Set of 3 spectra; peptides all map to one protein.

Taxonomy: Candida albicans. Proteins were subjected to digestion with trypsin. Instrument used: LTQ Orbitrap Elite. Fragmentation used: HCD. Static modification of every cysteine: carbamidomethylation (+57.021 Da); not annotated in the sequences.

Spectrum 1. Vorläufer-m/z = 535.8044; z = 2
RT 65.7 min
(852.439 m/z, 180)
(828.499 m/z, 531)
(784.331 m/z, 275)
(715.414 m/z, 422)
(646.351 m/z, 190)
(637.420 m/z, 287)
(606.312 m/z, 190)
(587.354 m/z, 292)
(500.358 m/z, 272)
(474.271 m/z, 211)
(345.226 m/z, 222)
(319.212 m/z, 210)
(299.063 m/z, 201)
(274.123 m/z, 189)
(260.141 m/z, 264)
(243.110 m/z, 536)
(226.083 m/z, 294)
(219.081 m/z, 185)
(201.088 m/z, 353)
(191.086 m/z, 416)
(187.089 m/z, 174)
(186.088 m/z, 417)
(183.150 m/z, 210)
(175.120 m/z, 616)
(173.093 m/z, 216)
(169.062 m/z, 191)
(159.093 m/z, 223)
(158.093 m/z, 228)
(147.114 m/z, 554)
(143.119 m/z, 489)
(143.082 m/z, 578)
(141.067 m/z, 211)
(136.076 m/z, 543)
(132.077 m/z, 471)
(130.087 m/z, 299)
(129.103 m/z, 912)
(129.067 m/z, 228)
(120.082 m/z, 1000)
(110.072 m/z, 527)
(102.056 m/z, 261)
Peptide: NQLQIEGLR
Confidence: 0.99
Ion assignments: imm. E = 102.056, y1-NH3 = 158.093, y1 = 175.120, b2-NH3 = 226.083, b2 = 243.110, y3 = 345.226, y4 = 474.271, y5 = 587.354, y6 = 715.414, y7 = 828.499

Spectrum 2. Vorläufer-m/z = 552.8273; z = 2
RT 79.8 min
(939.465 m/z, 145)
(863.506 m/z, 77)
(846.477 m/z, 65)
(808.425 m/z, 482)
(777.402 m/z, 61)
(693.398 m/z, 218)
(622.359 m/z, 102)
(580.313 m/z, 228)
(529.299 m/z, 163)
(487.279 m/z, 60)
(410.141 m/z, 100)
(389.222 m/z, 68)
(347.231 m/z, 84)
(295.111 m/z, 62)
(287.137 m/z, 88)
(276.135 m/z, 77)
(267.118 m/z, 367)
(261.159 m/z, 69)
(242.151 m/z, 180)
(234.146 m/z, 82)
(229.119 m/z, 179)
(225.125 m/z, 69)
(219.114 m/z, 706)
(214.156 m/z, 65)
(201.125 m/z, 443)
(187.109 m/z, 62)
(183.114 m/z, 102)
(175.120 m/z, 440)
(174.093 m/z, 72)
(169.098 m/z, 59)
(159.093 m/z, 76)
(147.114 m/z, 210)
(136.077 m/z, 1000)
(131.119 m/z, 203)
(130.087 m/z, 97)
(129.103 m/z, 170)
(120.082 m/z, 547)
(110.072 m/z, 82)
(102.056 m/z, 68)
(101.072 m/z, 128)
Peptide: LQQIFQLSK
Confidence: 0.99
Ion assignments: imm. Q = 101.072, imm. F = 120.082, y1-H2O = 129.103, y1-NH3 = 130.087, y1 = 147.114, a2 = 214.156, b2-NH3 = 225.125, y2 = 234.146, b2 = 242.151, y3 = 347.231, int QIF = 389.222, y8-H2O++ = 487.279, y5 = 622.359, y7-NH3 = 846.477, y7 = 863.506
Probably mixed in: YMDIYLER, 2+, precursor 551.77. Ions: y1 = 175.120, b2 = 295.111, b3 = 410.141, y4 = 580.313, y5 = 693.398, y6 = 808.425, y7 = 939.465

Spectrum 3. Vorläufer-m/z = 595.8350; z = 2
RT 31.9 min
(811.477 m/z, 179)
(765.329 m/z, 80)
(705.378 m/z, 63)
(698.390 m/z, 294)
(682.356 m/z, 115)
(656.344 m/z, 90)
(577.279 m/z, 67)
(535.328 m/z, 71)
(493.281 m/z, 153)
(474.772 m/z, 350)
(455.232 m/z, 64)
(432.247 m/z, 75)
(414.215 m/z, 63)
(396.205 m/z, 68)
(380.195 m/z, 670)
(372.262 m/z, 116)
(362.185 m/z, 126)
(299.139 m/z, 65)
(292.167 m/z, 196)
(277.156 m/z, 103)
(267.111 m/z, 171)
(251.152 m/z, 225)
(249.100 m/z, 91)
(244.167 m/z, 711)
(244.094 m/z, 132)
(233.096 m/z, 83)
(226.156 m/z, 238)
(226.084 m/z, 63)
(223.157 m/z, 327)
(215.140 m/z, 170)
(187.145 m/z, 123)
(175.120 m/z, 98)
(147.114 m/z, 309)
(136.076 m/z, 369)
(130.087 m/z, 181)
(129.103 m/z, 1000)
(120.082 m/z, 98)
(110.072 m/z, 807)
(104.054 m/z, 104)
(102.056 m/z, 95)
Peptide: LEHIYYKPK
Confidence: 0.99
Ion assignments: imm. E = 102.056, imm. H = 110.072, y1-H2O = 129.103, y1-NH3 = 130.087, imm. Y = 136.076, y1 = 147.114, a2 = 215.140, int HI-CO = 223.157, y2-H2O = 226.156, y2 = 244.167, int EH-H2O = 249.100, int HI = 251.152, int EH = 267.111, int IY = 277.156, int YK = 292.167, b3-H2O = 362.185, y3 = 372.262, b3 = 380.195, int HIY = 414.215, int YYK = 455.232, y7++ = 474.772, b4 = 493.281, y4 = 535.328, int HIYY = 577.279, b5 = 656.344, y5 = 698.390, y6 = 811.477

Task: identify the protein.
Eukaryotic translation initiation factor 3 subunit C (NIP1, Q5AML1).

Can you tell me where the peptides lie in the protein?
LEHIYYKPK (438-446), NQLQIEGLR (706-714), LQQIFQLSK (732-740).

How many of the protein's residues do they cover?
Covered residues: 27/874 (3%).